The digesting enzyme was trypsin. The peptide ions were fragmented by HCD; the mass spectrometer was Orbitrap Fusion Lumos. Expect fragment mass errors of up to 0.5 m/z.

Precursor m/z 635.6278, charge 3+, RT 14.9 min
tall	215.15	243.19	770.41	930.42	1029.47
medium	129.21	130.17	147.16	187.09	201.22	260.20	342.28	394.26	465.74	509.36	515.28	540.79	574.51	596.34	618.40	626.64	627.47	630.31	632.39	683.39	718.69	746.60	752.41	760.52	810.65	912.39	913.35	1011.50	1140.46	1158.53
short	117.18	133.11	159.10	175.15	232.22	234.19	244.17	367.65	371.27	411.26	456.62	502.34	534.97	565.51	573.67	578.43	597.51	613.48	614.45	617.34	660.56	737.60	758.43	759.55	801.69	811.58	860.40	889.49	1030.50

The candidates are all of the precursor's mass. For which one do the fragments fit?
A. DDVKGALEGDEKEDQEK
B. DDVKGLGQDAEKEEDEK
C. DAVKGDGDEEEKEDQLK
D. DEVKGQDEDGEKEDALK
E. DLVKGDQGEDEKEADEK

C

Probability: 0.99
Peak annotations: 129.21 is y1-H2O; 147.16 is y1; 159.10 is a2; 187.09 is b2; 243.19 is y2-NH3; 260.20 is y2; 574.51 is y9(2+); 632.39 is y5; 660.56 is y11(2+); 746.60 is y13(2+); 758.43 is b8; 759.55 is b14(2+); 760.52 is y6; 810.65 is y14(2+); 889.49 is y7